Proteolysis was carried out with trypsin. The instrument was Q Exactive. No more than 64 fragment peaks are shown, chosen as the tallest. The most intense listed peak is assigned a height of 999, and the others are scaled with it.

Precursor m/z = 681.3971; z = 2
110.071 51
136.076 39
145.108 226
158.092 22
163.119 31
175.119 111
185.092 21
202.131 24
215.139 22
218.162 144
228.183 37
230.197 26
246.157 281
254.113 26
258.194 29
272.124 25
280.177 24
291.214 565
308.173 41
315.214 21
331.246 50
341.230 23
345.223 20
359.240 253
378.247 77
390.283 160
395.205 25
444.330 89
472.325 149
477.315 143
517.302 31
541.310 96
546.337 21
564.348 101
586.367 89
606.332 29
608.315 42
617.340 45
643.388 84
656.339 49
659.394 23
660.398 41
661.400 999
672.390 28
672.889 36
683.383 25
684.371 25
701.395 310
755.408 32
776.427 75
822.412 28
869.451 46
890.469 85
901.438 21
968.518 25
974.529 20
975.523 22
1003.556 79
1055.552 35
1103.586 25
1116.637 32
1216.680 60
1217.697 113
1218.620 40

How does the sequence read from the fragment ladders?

Since the precursor at m/z 681.3971 has charge 2+, its neutral mass is 1360.780 Da.

y fragments, read from the C-terminus, starting with one water and one proton (19.018):
y1 291.214: +272.196 = K(+144.10)
y2 390.283: +99.069 = V
y3 477.315: +87.032 = S
y4 564.348: +87.033 = S
y5 661.400: +97.052 = P
y6 776.427: +115.027 = D
y7 890.469: +114.042 = N
y8 1003.556: +113.087 = L/I
y9 1116.637: +113.081 = L/I
Last y -> MH+ (whole peptide): 245.15 = T with the terminal +144.10

We read the b series from the N-terminus, starting from a proton (1.007):
b1 246.157: +245.150 = T with the terminal +144.10
b2 359.240: +113.083 = L/I
b3 472.325: +113.085 = L/I
b4 586.367: +114.042 = N
b5 701.395: +115.028 = D

Peptide match [+144.1021]-TLLNDPSSVK[+144.1021]; calc. mass 1360.781 Da. The mass differences alone cannot distinguish L from I.

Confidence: secure
Fragment ions: [(145.108, "tag ion"), (185.092, "int(PS)"), (218.162, "a(1)"), (246.157, "b(1)"), (254.113, "int(PSS-H2O)"), (272.124, "int(PSS)"), (291.214, "y(1)"), (331.246, "a(2)"), (341.230, "b(2)-H2O"), (359.240, "b(2)"), (390.283, "y(2)"), (444.330, "a(3)"), (472.325, "b(3)"), (477.315, "y(3)"), (546.337, "y(4)-H2O"), (564.348, "y(4)"), (586.367, "b(4)"), (643.388, "y(5)-H2O"), (661.400, "y(5)"), (672.390, "prec-H2O^2"), (672.889, "prec-NH3^2"), (683.383, "b(5)-H2O"), (684.371, "b(5)-NH3"), (701.395, "b(5)"), (776.427, "y(6)"), (890.469, "y(7)"), (1003.556, "y(8)"), (1116.637, "y(9)")]